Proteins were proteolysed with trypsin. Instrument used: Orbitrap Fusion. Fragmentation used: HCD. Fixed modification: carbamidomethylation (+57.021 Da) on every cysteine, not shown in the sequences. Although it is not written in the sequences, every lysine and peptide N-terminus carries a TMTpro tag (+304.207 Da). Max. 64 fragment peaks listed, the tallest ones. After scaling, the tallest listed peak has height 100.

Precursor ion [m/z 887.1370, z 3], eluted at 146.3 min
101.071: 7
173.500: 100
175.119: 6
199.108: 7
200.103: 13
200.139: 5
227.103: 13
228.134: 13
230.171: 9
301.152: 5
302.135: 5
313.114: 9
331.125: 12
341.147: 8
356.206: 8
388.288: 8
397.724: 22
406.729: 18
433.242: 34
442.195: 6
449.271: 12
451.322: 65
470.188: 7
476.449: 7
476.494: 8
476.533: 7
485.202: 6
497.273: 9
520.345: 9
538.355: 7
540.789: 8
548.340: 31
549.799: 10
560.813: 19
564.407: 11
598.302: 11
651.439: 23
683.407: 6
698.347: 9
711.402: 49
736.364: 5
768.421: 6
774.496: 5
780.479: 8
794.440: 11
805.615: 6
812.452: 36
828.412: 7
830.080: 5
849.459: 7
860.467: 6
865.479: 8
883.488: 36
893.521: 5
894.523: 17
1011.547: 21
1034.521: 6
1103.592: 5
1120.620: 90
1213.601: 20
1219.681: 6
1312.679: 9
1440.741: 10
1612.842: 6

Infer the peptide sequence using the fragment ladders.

The precursor sits at m/z 887.1370 with charge 3+, so the neutral mass is 2658.389 Da.

y ions, from the C-terminus, starting at water plus a proton (19.018):
y1 451.322: +432.304 = K(+304.21)
y2 564.407: +113.085 = L/I
y3 651.439: +87.032 = S
y4 780.479: +129.040 = E
y5 894.523: +114.044 = N
y7 1120.620: +226.097 = a gap consistent with E + P
y8 1219.681: +99.061 = V
From the final y ion to the full peptide (MH+): 1439.72 = residues left unassigned

b series | from N-terminus | start H+ (1.007):
b2 449.271: +448.264 = a gap consistent with G + S, after taking off the terminal +304.21
b3 548.340: +99.069 = V
b4 711.402: +163.062 = Y
b5 812.452: +101.050 = T
b6 883.488: +71.036 = A
b7 1011.547: +128.059 = Q
b9 1213.601: +202.054 = a gap consistent with D + S
b10 1312.679: +99.078 = V
b11 1440.741: +128.062 = Q

Sequence with mass gaps: <gap 448.264>VYTAQ<gap 202.054>VQV<gap 226.097>NESLK. Leu and Ile weigh the same, so both are written L.

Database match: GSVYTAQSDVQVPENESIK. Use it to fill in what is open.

448.264 Da is [TMTpro]-GS, whose residues add up to 448.261.
202.054 Da is SD, whose residues add up to 202.059.
226.097 Da is PE, whose residues add up to 226.095.
Its calculated mass is 2658.400 Da, and the precursor gives 2658.389.

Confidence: 0.90
Ions assigned:
mz,ion
101.071,Imm-Q
199.108,internal PE-CO
200.103,internal AQ
200.139,internal VQ-CO
227.103,internal PE
228.134,internal VQ
301.152,internal TAQ
302.135,internal SDV
313.114,internal QSD-H2O
331.125,internal QSD
341.147,internal PEN
449.271,b2
451.322,y1
470.188,internal PENE
520.345,a3
548.340,b3
560.813,y7++
564.407,y2
651.439,y3
683.407,a4
711.402,b4
780.479,y4
794.440,b5-H2O
812.452,b5
865.479,b6-H2O
883.488,b6
894.523,y5
1011.547,b7
1103.592,y7-NH3
1120.620,y7
1213.601,b9
1219.681,y8
1312.679,b10
1440.741,b11